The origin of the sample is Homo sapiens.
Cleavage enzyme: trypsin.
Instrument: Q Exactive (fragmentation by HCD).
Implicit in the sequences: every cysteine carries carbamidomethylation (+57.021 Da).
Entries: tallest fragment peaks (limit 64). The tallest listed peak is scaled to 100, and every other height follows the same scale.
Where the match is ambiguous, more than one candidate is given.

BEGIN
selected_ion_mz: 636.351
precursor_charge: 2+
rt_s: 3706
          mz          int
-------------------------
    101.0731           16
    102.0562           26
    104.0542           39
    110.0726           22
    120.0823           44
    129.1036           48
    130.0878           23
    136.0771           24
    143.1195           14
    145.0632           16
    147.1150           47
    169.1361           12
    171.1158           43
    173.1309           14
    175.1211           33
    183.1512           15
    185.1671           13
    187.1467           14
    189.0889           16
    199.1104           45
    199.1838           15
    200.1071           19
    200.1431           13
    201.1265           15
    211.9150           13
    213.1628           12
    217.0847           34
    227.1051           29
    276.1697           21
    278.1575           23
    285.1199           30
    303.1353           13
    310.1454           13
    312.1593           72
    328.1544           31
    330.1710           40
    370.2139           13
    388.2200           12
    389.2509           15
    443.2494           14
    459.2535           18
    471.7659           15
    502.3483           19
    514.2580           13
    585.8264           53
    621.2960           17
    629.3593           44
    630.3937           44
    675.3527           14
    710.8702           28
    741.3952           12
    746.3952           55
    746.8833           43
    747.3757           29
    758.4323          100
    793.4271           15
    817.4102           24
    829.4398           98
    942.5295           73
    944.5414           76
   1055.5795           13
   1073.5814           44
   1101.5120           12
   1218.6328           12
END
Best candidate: DTILAEGLHFR
Conf.: firm
Also possible: none
Modifications: none
Monoisotopic mass: 1270.6670 Da
Matched intensity: 30%
Bonds covered: 6 of 10
Protein: Prohibitin-2 (PHB2, Q99623)
Position in protein: 61-71
Termini: one end was not made by the enzyme
Peak labels: 102.0562 [Imm-E]; 110.0726 [Imm-H]; 120.0823 [Imm-F]; 175.1211 [y1]; 189.0889 [a2]; 217.0847 [b2]; 312.1593 [b3-H2O]; 330.1710 [b3]; 443.2494 [b4]; 459.2535 [y3]; 471.7659 [y8^2]; 629.3593 [y5]; 829.4398 [y7]; 942.5295 [y8]